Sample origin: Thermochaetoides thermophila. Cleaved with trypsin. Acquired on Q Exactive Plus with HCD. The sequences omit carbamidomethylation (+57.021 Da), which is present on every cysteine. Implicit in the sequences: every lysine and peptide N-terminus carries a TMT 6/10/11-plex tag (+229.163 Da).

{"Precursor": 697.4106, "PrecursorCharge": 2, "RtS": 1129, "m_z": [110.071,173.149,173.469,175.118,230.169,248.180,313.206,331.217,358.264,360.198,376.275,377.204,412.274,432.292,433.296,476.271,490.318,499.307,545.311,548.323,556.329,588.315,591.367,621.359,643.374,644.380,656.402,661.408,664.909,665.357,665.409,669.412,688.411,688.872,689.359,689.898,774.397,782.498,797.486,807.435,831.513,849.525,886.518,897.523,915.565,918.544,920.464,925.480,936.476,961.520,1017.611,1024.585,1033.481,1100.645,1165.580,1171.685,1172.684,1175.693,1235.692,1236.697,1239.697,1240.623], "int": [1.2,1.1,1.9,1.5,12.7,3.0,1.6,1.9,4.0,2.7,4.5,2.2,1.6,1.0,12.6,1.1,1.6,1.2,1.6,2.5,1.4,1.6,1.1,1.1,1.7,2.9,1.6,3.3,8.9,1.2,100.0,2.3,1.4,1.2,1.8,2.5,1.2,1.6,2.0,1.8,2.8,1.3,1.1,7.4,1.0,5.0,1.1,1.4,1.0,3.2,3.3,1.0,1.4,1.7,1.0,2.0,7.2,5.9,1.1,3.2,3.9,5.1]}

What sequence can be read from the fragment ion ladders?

Precursor: m/z 697.4106; charge: 2+; neutral mass: 1392.807 Da.

Reading from the C-terminal end, the y series starts at water plus a proton (19.018):
y1 376.275: +357.257 = K(+229.16)
y2 433.296: +57.021 = G
y3 548.323: +115.027 = D
y4 661.408: +113.085 = L/I
y6 831.513: +170.105 = a gap (could be A + V, or G + L/I, in either order)
y7 918.544: +87.031 = S
y8 1017.611: +99.067 = V
What is left from the last y ion to MH+: 376.20 = M(+15.99) with the terminal +229.16

Beginning at a proton (1.007), read the b ions from the N-terminus:
b1 377.204: +376.197 = M(+15.99) with the terminal +229.16
b2 476.271: +99.067 = V
b 961.520: +485.249 = residues not identified by this step
The whole peptide (MH+ - H2O) lies 414.28 above the last b ion, matching a gap (could be G + K(+229.16), in either order)

Reading, N- to C-terminus: M[Oxidation]VS[gap 170.105]LDGK (unresolved stretches are given as masses). Mass does not tell L from I, so L stands for either.

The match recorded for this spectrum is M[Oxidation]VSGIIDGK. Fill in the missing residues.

GI weighs 170.106, for the gap of 170.105.
Calculated mass 1392.805 Da; observed 1392.807 Da.

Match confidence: 0.99
Marked peaks:
y1 +K 376.275
y2 +G 433.296
y3 +D 548.323
y4 +I 661.408
y6 +GI 831.513
y7 +S 918.544
y8 +V 1017.611
b1 +M[Oxidation] 377.204
b2 +V 476.271
b7 961.520
y1-H2O 358.264
y4-NH3 644.380
b2-CH4SO 412.274
b3-CH4SO 499.307
b4-CH4SO 556.329
b5-CH4SO 669.412
b6-CH4SO 782.498
b7-CH4SO 897.523
p-CH4SO 2+ 665.409
cleaved tag 230.169